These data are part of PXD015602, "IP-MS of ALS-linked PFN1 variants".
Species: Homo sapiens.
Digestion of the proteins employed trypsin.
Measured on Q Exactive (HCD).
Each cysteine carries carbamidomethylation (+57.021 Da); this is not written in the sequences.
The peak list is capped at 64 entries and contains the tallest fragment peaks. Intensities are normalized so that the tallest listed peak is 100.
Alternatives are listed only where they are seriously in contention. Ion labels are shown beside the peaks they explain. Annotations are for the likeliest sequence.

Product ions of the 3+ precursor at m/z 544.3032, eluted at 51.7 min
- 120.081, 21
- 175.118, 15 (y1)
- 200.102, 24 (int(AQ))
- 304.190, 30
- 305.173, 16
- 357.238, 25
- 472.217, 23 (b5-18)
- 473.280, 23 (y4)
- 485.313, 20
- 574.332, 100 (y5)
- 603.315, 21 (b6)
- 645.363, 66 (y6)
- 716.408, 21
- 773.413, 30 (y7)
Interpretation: SM[Oxidation]LAALIAAQATALNR
Assignment confidence: probable, 90%
Modifications: oxidation on M2
Chemical formula: C69H123N21O22S
Monoisotopic mass: 1629.8872 Da
Precursor error: +0.3 ppm
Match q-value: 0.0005
From protein: Ribonucleoprotein PTB-binding 1 (RAVER1, Q8IY67)
Location: 305-320
Organism: Homo sapiens